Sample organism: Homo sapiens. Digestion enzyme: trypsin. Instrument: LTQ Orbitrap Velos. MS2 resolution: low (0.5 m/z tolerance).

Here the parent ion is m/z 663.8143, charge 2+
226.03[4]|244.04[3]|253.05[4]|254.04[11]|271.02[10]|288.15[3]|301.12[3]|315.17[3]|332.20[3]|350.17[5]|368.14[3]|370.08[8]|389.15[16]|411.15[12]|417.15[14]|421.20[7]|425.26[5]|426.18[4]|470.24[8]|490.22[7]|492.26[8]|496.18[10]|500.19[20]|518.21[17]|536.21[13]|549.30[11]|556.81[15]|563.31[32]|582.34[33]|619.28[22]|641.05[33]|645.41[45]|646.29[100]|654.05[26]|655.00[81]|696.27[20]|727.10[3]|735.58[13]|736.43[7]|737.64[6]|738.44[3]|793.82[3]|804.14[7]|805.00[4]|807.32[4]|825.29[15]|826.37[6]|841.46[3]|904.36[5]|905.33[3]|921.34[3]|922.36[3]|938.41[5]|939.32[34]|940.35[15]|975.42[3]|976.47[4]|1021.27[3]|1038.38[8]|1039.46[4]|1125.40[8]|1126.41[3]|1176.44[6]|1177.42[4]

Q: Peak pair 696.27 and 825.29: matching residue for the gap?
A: The spacing of 129.02 matches glutamate (E), whose residue mass is 129.04.

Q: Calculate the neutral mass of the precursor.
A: Take the m/z, subtract 1.00728, multiply what remains by 2, and you get 1325.614 Da.

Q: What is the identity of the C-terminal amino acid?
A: That is lysine (K).

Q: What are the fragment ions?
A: 655.00 = parent-H2O++ | 939.32 = y8 | 563.31 = y10++ | 696.27 = y6 | 940.35 = y8 M+1 | 825.29 = y7 | 271.02 = b3-H2O or y2-NH3 | 370.08 = b4-H2O | 1038.38 = y9 | 470.24 = y8++ | 1125.40 = y10 | 826.37 = y7 M+1 | 1176.44 = b11 | 807.32 = y7-H2O | 1177.42 = b11 M+1 | 921.34 = y8-H2O | 1126.41 = y10 M+1 | 288.15 = y2

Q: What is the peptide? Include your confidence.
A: NSSVNEGSTYHK(+4)
Match confidence: very high

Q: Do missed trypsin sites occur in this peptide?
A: Missed cleavages: none.

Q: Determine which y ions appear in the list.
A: y2, y6, y7, y8, y9 and y10.

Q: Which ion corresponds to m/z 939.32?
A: m/z 939.32 corresponds to y8, i.e. the last 8 residues (NEGSTYHK), charge 1+.

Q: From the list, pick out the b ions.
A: b11.